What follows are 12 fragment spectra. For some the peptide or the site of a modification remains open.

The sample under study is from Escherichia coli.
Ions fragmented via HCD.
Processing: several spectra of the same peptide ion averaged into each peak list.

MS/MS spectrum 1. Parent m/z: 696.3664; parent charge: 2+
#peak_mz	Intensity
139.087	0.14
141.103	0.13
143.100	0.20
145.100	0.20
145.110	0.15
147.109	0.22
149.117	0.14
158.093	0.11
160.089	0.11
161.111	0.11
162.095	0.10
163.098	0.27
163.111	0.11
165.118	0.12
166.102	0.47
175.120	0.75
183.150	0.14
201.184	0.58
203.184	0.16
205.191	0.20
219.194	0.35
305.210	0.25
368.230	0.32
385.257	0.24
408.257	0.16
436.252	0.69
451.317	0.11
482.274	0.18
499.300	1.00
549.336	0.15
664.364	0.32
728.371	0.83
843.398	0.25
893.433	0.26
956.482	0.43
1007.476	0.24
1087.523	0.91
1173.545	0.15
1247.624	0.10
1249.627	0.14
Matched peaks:
175.120 y1 +R
385.257 y3 +PL
499.300 y4 +N
728.371 y7 +GGD
843.398 y8 +D
956.482 y9 +L
436.252 b1 +[+304.2054]-M
549.336 b2 +L
664.364 b3 +D
893.433 b6 +GGD
1007.476 b7 +N
158.093 y1-NH3
368.230 y3-NH3
482.274 y4-NH3
408.257 a1
305.210 whole tag
Suggested sequence: [+304.2054]-MLDGGDNPLR - 99%
Mods: an iTRAQ 8-plex tag on the N-terminus; Formula: C51[13C]7H98N17[15N]O19S; Backbone bonds with an ion: 6 of 9; Protein's organism: Escherichia coli

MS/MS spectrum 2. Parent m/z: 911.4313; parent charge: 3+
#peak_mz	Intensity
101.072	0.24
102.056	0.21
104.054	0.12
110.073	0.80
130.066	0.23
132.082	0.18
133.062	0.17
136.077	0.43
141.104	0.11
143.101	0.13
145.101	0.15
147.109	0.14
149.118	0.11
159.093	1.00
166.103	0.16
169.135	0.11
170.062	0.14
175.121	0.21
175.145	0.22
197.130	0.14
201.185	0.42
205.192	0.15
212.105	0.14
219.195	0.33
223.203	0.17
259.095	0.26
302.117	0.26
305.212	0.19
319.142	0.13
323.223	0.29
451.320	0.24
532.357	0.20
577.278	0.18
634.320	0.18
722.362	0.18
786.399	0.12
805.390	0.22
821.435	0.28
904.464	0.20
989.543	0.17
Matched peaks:
133.062 y1 +N
319.142 y2 +W
722.362 b5
821.435 b6 +V
302.117 y2-NH3
101.072 imm. Q
102.056 imm. E
110.073 imm. H
136.077 imm. Y
159.093 imm. W
305.212 whole tag
Suggested sequence: [+304.2054]-SSEGGVFNNAAQVWNHTFYWN - 60%

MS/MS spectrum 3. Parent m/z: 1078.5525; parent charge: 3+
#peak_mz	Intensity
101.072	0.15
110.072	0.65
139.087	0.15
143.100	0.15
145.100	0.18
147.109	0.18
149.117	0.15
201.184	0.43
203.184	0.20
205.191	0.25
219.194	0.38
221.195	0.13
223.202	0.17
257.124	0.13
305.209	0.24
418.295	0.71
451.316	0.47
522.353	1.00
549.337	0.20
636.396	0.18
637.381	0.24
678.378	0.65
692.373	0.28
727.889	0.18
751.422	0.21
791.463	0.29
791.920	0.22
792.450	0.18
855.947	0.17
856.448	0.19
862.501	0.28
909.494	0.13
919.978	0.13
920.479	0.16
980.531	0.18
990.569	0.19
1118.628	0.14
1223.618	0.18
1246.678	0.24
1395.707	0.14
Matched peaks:
451.316 y1 +K[+304.2054]
522.353 y2 +A
637.381 y3 +N[+0.9840]
751.422 y4 +N
909.494 y6 +SA
980.531 y7 +A
1223.618 y10 +GAD
1395.707 y12 +TA
418.295 b1 +[+304.2054]-L
549.337 b2 +M
678.378 b3 +E
791.463 b4 +I
862.501 b5 +A
990.569 b6 +Q
1118.628 b7 +Q
1246.678 b8 +Q
692.373 b9++ +H
727.889 b10++ +A
791.920 b11++ +Q
855.947 b12++ +Q
919.978 b13++ +Q
257.124 internal QQ
101.072 imm. Q
110.072 imm. H
305.209 whole tag
856.448 b12++ M+1
920.479 b13++ M+1
Suggested sequence: [+304.2054]-LMEIAQQQHAQQQTAGADASANN[+0.9840]AK[+304.2054] - 75%; [+304.2054]-LMEIAQQQHAQQQTAGADASAN[+0.9840]NAK[+304.2054] - 20%
Localization is not certain.
Protein's organism: Escherichia coli

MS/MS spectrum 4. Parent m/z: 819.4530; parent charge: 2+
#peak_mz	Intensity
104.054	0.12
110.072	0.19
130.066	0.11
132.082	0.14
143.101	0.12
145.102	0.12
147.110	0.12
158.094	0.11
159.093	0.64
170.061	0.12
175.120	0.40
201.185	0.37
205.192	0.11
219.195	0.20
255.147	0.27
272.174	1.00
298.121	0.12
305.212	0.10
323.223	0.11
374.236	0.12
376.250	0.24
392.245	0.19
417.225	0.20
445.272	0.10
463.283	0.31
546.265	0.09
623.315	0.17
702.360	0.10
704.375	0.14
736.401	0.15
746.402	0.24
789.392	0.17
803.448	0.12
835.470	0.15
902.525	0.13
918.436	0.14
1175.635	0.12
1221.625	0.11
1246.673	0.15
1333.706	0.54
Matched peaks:
175.120 y1 +R
272.174 y2 +P
704.375 y6
803.448 y7 +V
902.525 y8 +V
1175.635 y10 +C[+57.0215]I
1246.673 y11 +A
392.245 b1 +[+304.2054]-S
463.283 b2 +A
623.315 b3 +C[+57.0215]
736.401 b4 +I
835.470 b5 +V
158.094 y1-NH3
255.147 y2-NH3
445.272 b2-H2O
305.212 whole tag
Suggested sequence: [+304.2054]-SAC[+57.0215]IVVGVFEPR - 99%
Mods: an iTRAQ 8-plex tag on the N-terminus and carbamidomethylation on C3; Formula: C66[13C]7H120N19[15N]O20S; Backbone bonds with an ion: 8 of 11; Protein's organism: Escherichia coli

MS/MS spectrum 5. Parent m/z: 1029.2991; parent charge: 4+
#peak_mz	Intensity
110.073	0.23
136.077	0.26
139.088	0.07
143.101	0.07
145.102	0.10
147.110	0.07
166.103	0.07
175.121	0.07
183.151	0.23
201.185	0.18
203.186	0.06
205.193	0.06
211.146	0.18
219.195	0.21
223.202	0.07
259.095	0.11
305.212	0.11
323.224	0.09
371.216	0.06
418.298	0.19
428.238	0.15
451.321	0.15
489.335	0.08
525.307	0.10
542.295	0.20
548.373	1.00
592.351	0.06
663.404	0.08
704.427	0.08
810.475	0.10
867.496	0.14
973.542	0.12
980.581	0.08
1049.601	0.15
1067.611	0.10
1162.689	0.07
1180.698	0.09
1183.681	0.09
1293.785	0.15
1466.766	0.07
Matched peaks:
451.321 y1 +K[+304.2054]
548.373 y2 +P
663.404 y3 +D
810.475 y4 +F
973.542 y5 +Y
1183.681 y7 +PL
418.298 b1 +[+304.2054]-L
489.335 b2 +A
704.427 b5 +GTG
867.496 b6 +Y
980.581 b7 +L
1067.611 b8 +S
1180.698 b9 +I
1293.785 b10 +L
1049.601 b8-H2O
1162.689 b9-H2O
183.151 internal LP-CO
211.146 internal LP
110.073 imm. H
136.077 imm. Y
305.212 whole tag
Suggested sequence: [+304.2054]-LAGTGYLSILPVDQGVEHSAGASFAANPLYFDPK[+304.2054] - 90%
Mods: an iTRAQ 8-plex tag on the N-terminus and an iTRAQ 8-plex tag on K34; Formula: C175[13C]14H289N45[15N]2O55; Backbone bonds with an ion: 14 of 33; Protein's organism: Escherichia coli

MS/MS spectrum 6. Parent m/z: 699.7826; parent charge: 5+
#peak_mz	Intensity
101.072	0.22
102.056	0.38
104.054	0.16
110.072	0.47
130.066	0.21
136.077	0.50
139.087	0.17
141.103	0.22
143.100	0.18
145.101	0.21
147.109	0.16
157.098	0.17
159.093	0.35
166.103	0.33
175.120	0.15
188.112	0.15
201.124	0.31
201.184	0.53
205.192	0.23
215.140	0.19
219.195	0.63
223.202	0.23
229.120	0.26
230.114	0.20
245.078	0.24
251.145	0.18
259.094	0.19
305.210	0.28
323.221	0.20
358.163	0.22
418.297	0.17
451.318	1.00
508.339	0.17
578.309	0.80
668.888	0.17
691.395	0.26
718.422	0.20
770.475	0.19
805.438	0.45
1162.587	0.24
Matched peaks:
451.318 y1 +K[+304.2054]
770.475 y4 +GYV
668.888 y9++
718.422 y10++ +V
578.309 b3 +[+304.2054]-SAD
691.395 b4 +I
805.438 b5 +N
1162.587 b8 +LED
358.163 internal LED
101.072 imm. Q
102.056 imm. E
110.072 imm. H
136.077 imm. Y
305.210 whole tag
Suggested sequence: [+304.2054]-SADINLEDLITQEDVVVTLSHQGYVK[+304.2054] - 90%
Mods: an iTRAQ 8-plex tag on the N-terminus and an iTRAQ 8-plex tag on K26; Formula: C140[13C]14H252N38[15N]2O51; Backbone bonds with an ion: 8 of 25; Protein's organism: Escherichia coli

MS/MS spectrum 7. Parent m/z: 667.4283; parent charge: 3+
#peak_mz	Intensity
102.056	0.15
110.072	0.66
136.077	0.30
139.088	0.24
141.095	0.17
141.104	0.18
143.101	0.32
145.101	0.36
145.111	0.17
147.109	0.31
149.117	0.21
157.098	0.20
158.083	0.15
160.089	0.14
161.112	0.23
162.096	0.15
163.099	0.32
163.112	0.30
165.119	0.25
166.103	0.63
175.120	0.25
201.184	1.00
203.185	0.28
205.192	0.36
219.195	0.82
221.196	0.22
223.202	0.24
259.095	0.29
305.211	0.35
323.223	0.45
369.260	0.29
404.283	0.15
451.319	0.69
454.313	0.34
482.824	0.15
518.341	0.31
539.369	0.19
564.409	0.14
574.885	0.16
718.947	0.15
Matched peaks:
451.319 y1 +K[+304.2054]
564.409 y2 +I
369.260 b1++ +[+304.2054]-K[+304.2054]
454.313 b3++ +LG
539.369 b5++ +IG
718.947 b8++ +MVE
102.056 imm. E
305.211 whole tag
Suggested sequence: [+304.2054]-K[+304.2054]LGIGMVEIK[+304.2054] - 90%
Mods: an iTRAQ 8-plex tag on the N-terminus, an iTRAQ 8-plex tag on K1 and an iTRAQ 8-plex tag on K10; Formula: C70[13C]21H162N21[15N]3O22S; Backbone bonds with an ion: 5 of 9; Protein's organism: Escherichia coli

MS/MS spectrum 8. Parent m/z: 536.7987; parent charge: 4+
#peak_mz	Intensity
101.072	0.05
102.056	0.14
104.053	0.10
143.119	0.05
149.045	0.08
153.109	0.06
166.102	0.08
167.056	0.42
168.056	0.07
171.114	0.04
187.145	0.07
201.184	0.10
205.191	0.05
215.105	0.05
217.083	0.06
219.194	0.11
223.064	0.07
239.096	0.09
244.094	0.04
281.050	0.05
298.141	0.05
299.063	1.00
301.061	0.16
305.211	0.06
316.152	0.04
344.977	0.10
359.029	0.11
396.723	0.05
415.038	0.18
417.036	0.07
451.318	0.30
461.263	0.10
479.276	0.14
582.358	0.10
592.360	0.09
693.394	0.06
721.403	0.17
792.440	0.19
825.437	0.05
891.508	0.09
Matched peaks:
451.318 y1 +K[+304.2054]
582.358 y2 +M
825.437 y4 +DQ
479.276 b2 +[+304.2054]-SS
592.360 b3 +L
721.403 b4 +E
792.440 b5 +A
891.508 b6 +V
693.394 y3-NH3
461.263 b2-H2O
298.141 internal VDT-H2O
316.152 internal VDT
101.072 imm. Q
102.056 imm. E
104.053 imm. M
305.211 whole tag
Suggested sequence: [+304.2054]-SSLEAVVDTLDQMK[+304.2054] - 99%
Mods: an iTRAQ 8-plex tag on the N-terminus and an iTRAQ 8-plex tag on K14; Formula: C78[13C]14H158N22[15N]2O31S; Backbone bonds with an ion: 8 of 13; Protein's organism: Escherichia coli

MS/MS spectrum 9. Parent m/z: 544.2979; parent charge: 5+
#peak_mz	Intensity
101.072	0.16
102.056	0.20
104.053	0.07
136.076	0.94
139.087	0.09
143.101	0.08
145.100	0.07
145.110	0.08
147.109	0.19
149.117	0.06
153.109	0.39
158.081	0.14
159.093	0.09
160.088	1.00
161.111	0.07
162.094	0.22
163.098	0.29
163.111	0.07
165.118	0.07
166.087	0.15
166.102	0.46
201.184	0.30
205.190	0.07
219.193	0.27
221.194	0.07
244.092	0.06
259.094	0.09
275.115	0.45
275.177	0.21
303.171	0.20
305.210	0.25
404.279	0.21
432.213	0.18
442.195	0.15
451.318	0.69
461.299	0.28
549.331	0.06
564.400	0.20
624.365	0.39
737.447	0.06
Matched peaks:
451.318 y1 +K[+304.2054]
564.400 y2 +L
404.279 b1 +[+304.2054]-V
461.299 b2 +G
624.365 b3 +Y
737.447 b4 +I
442.195 internal PTQD
101.072 imm. Q
102.056 imm. E
136.076 imm. Y
305.210 whole tag
Suggested sequence: [+304.2054]-VGYINDQYVLNPTQDELK[+304.2054] - 90%
Mods: an iTRAQ 8-plex tag on the N-terminus and an iTRAQ 8-plex tag on K18; Formula: C108[13C]14H193N29[15N]2O38; Backbone bonds with an ion: 6 of 17; Protein's organism: Escherichia coli

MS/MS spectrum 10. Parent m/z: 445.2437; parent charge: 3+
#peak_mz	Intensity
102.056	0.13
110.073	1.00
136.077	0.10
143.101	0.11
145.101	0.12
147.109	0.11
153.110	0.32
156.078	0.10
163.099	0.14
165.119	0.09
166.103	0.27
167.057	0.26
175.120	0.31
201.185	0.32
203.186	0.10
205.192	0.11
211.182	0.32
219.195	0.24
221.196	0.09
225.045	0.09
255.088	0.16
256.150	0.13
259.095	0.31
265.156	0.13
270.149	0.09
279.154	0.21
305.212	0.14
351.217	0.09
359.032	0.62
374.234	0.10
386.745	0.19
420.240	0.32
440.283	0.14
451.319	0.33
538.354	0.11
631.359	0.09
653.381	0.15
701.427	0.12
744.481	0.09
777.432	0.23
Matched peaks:
175.120 y1 +R
777.432 y7
420.240 b1 +[+304.2054]-N[+0.9840]
279.154 b2++ +H
270.149 b2-H2O++
102.056 imm. E
110.073 imm. H
305.212 whole tag
Suggested sequence: [+304.2054]-N[+0.9840]HGGEFVLR - 90%
Mods: an iTRAQ 8-plex tag on the N-terminus and deamidation on N1; Formula: C52[13C]7H92N17[15N]O17; Backbone bonds with an ion: 3 of 8; Protein's organism: Escherichia coli

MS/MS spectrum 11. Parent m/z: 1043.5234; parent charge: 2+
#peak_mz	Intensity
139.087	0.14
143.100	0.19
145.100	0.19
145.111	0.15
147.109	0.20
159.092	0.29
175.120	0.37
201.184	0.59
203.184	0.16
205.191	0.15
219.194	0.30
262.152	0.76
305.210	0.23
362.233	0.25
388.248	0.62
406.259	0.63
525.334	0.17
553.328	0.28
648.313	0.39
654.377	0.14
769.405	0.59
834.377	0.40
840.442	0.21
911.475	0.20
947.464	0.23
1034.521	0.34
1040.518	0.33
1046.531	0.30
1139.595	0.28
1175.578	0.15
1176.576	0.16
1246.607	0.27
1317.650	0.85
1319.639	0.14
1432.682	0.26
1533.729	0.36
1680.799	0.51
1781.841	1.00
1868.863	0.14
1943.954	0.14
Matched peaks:
175.120 y1 +R
262.152 y2 +S
648.313 y5 +AWE
834.377 y7 +GE
947.464 y8 +I
1046.531 y9 +V
1175.578 y10 +E
1246.607 y11 +A
1317.650 y12 +A
1432.682 y13 +D
1533.729 y14 +T
1680.799 y15 +F
406.259 b1 +[+304.2054]-T
553.328 b2 +F
654.377 b3 +T
769.405 b4 +D
840.442 b5 +A
911.475 b6 +A
1040.518 b7 +E
1139.595 b8 +V
525.334 a2
1034.521 precursor-H2O++
159.092 imm. W
305.210 whole tag
1176.576 y10 M+1
Suggested sequence: [+304.2054]-TFTDAAEVIGEAWESR - 99%
Mods: an iTRAQ 8-plex tag on the N-terminus; Formula: C85[13C]7H140N23[15N]O31; Backbone bonds with an ion: 12 of 15; Protein's organism: Escherichia coli

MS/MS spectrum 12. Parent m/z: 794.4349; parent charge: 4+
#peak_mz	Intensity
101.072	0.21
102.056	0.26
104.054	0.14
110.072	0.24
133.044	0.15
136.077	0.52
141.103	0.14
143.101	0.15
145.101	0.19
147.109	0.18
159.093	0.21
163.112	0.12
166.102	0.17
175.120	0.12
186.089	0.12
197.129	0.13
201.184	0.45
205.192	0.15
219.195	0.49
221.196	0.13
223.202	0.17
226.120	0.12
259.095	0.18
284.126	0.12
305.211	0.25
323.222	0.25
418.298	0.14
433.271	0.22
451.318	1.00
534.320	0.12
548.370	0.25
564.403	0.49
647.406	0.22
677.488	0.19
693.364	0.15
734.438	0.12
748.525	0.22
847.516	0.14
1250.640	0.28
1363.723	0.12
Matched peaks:
451.318 y1 +K[+304.2054]
564.403 y2 +L
677.488 y3 +L
748.525 y4 +A
433.271 b1 +[+304.2054]-Q
534.320 b2 +T
647.406 b3 +I
734.438 b4 +S
847.516 b5 +L
1250.640 b9
1363.723 b10 +I
186.089 internal GQ
101.072 imm. Q
102.056 imm. E
133.044 imm. C(cam)
136.077 imm. Y
305.211 whole tag
Suggested sequence: [+304.2054]-QTISLGGC[+57.0215]EIYTGQLN[+0.9840]GTEVALLK[+304.2054] - 90%
Mods: an iTRAQ 8-plex tag on the N-terminus, carbamidomethylation on C8, deamidation on N16 and an iTRAQ 8-plex tag on K24; Formula: C125[13C]14H232N34[15N]2O45S; Backbone bonds with an ion: 11 of 23; Protein's organism: Escherichia coli